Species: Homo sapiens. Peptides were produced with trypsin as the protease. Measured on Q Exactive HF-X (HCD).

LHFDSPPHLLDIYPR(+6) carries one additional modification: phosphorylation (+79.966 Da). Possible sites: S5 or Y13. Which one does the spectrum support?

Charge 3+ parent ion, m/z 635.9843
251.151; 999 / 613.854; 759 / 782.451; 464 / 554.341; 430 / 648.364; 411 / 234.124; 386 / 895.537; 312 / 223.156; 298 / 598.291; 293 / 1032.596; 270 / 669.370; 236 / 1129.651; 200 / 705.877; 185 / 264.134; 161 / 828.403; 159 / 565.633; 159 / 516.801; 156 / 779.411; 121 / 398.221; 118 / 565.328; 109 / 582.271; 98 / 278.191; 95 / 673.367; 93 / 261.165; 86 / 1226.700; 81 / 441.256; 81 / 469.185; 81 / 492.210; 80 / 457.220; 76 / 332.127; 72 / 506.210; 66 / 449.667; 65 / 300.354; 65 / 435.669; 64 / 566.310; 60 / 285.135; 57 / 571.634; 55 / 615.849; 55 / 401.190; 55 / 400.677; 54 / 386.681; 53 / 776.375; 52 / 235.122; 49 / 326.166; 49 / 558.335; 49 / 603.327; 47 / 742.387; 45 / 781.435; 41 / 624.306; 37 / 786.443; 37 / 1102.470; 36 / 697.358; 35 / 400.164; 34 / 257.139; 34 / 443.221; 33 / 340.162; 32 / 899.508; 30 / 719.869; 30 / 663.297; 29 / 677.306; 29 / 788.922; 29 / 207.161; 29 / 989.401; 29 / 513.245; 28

ion(s): y4 at 554.341, y10 2+ at 613.854 and y6 at 782.451 | fits: S5 | does not fit: Y13. site: S5 | peptide: LHFDS(ph)PPHLLDIYPR(+6).

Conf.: very high
Peak identities:
* 223.156 = a2
* 235.122 = internal-PH
* 251.151 = b2
* 257.139 = internal-HF-CO
* 261.165 = y2-NH3
* 278.191 = y2
* 285.135 = internal-HF
* 340.162 = b6-H3PO4 2+
* 398.221 = b3
* 400.164 = internal-HFD
* 441.256 = y3
* 457.220 = b8-H3PO4 2+
* 506.210 = b8 2+
* 513.245 = b4
* 516.801 = y8 2+
* 554.341 = y4
* 565.328 = y9 2+
* 582.271 = b5-H3PO4
* 598.291 = y14 3+
* 603.327 = precursor-H3PO4 3+
* 613.854 = y10 2+
* 648.364 = y11-H3PO4 2+
* 669.370 = y5
* 673.367 = internal-PPHLLD
* 697.358 = y11 2+
* 705.877 = y12-H3PO4 2+
* 776.375 = b7-H3PO4
* 779.411 = y13-H3PO4 2+
* 782.451 = y6
* 828.403 = y13 2+
* 895.537 = y7
* 1032.596 = y8
* 1129.651 = y9
* 1226.700 = y10